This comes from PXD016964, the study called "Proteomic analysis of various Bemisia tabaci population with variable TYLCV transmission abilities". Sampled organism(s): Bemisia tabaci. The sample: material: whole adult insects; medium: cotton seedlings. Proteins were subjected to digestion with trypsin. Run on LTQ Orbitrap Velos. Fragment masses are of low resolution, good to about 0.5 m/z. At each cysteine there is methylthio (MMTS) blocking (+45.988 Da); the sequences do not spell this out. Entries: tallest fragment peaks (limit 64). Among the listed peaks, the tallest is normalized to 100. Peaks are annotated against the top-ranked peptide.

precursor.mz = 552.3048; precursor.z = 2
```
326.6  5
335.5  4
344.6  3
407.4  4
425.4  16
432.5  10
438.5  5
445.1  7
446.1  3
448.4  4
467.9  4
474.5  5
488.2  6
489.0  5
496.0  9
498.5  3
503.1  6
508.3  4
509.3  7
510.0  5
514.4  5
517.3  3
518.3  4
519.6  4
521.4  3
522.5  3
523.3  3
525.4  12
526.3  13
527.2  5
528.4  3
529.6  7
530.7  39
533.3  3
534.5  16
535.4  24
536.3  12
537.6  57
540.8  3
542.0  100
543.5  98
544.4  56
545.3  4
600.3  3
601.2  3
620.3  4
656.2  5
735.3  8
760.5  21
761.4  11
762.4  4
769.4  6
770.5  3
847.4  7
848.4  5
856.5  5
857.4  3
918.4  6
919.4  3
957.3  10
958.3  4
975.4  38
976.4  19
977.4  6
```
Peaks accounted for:
y7 760.5
y8 847.4
y9 918.4
y10 975.4
b7 656.2
b8 769.4
b9 856.5
b10 957.3
p-H2O++ 543.5
y7 13C 761.4
b8 13C 770.5
y8 13C 848.4
b9 13C 857.4
y9 13C 919.4
b10 13C 958.3
y10 13C 976.4
Best hit: KGASPSQLSTK
Assignment confidence: very high
Modifications: none; Molecular formula: C46H82N14O17; Monoisotopic mass: 1102.5982 Da; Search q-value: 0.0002; Protein match: Vitellogenin (BEMITA_LOCUS684, A0A9N9ZZN6); Location: 2206-2216; Organism: Bemisia tabaci; Measured neutral mass: 1102.595 Da